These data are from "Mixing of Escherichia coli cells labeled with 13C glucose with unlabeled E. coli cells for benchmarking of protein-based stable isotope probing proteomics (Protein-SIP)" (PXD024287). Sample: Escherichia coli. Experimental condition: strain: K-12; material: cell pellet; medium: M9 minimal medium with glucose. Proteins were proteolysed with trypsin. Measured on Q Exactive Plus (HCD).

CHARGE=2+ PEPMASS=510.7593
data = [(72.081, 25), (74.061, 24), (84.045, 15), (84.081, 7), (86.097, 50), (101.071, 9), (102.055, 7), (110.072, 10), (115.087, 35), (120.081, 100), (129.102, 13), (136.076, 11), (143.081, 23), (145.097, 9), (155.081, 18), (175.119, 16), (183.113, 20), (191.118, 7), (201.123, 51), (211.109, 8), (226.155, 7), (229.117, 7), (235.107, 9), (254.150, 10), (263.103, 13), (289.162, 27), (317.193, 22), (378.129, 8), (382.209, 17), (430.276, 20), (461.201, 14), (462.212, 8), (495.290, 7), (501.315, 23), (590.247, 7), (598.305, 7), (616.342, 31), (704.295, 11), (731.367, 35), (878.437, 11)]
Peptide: AAFDDAIAAR
Confidence in the match: near certain
Other candidates: none
Molecular formula: C44H69N13O15
Theoretical neutral mass: 1019.5036 Da
Precursor mass error: +0.4 ppm
Share of listed intensity explained: 53%
Backbone bonds with an ion: 7 of 9
Measured neutral mass: 1019.504 Da
Stretches of unproven order: none
What each peak is: imm L/I at 86.097; a2 at 115.087; imm F at 120.081; b2 at 143.081; y1 at 175.119; internal FD-CO at 235.107; internal FD at 263.103; y3 at 317.193; internal FDD at 378.129; y4 at 430.276; y5 at 501.315; y6 at 616.342; y7 at 731.367; y8 at 878.437